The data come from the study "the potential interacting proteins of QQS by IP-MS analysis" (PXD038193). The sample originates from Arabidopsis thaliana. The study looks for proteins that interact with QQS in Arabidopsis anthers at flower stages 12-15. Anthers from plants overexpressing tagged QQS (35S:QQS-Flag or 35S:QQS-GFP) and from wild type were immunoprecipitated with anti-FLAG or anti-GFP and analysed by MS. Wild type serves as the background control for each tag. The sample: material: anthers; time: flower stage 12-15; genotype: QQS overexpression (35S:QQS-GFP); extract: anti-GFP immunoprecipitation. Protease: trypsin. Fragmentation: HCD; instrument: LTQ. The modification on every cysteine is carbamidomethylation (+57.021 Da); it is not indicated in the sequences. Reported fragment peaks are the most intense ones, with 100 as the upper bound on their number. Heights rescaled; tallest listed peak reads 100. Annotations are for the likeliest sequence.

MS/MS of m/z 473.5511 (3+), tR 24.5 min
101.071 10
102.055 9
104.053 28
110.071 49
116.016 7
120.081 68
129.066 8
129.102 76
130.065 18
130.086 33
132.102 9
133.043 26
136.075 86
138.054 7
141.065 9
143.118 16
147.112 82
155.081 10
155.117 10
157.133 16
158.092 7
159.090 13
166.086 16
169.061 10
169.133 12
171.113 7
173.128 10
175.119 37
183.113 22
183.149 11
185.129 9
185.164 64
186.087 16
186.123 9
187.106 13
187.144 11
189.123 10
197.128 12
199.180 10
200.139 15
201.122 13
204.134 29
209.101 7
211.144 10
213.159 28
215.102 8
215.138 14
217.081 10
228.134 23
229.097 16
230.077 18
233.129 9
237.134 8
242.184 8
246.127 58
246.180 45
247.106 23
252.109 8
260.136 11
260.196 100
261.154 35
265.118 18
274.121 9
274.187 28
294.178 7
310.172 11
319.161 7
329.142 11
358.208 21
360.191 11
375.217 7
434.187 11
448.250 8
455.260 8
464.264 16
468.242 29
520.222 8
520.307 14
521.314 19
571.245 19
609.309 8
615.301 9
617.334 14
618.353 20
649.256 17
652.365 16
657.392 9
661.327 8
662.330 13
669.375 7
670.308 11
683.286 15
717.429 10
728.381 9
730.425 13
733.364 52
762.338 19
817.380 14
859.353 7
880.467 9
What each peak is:
* 147.112 = y1 +K
* 204.134 = y2 +G
* 319.161 = y3 +D
* 434.187 = y4 +D
* 571.245 = y5 +H
* 670.308 = y6 +V
* 817.380 = y7 +F
* 274.121 = b2 +CL
* 129.102 = y1-18
* 130.086 = y1-17
* 186.123 = y2-18
* 187.106 = y2-17
* 133.043 = a1
* 246.127 = a2
* 329.142 = internal-NDV
* 110.071 = H immonium
* 120.081 = F immonium
Possible identities:
* CLNDVFVHDDGK (0.99)
Mods: only the fixed ones; Calculated monoisotopic mass: 1417.6296 Da; Precursor error: +1.3 ppm; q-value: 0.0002; Neutral mass: 1417.631 Da
Apparently also in the isolation window: QVVHVDCIM[+15.9949]LAHNPGGK (4+), giving b2 228.134, y3 261.154, y4 358.208, b4 464.264, y6 609.309